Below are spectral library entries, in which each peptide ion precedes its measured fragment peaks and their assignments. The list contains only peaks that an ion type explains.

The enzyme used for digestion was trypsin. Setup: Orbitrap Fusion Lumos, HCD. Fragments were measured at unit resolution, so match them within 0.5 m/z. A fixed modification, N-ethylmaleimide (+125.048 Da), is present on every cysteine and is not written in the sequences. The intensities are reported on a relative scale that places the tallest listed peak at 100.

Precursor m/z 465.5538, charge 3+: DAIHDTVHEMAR
mz 159.05 intens 11 <a2+>, mz 187.05 intens 18 <b2+>, mz 322.12 intens 25 <y5++>, mz 365.80 intens 46 <y9+++>, mz 377.06 intens 10 <y3+>, mz 403.46 intens 46 <y10+++>, mz 427.20 intens 17 <y11+++>, mz 445.11 intens 15 <b8++>, mz 459.63 intens 41 <precursor-H2O+++>, mz 479.70 intens 22 <y8++>
mz 506.03 intens 26 <y4+>, mz 539.18 intens 11 <y9-H2O++>, mz 548.15 intens 100 <y9++>, mz 643.10 intens 14 <y5+>, mz 734.20 intens 8 <b7-H2O+>, mz 843.14 intens 8 <y7+>
Confidence: 99%

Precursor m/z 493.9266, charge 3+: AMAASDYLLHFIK
mz 147.14 intens 6 <y1+>, mz 175.09 intens 32 <a2+>, mz 203.11 intens 13 <b2+>, mz 407.21 intens 6 <y3+>, mz 470.29 intens 6 <y12+++>, mz 487.89 intens 13 <precursor-H2O+++>, mz 524.71 intens 5 <y8++>, mz 544.10 intens 8 <y4+>, mz 568.28 intens 23 <y9++>, mz 603.71 intens 32 <y10++>
mz 630.32 intens 8 <y11-H2O++>, mz 639.25 intens 100 <y11++>, mz 657.29 intens 9 <y5+>, mz 704.75 intens 12 <y12++>, mz 933.39 intens 6 <y7+>, mz 1135.57 intens 9 <y9+>
Confidence: 99%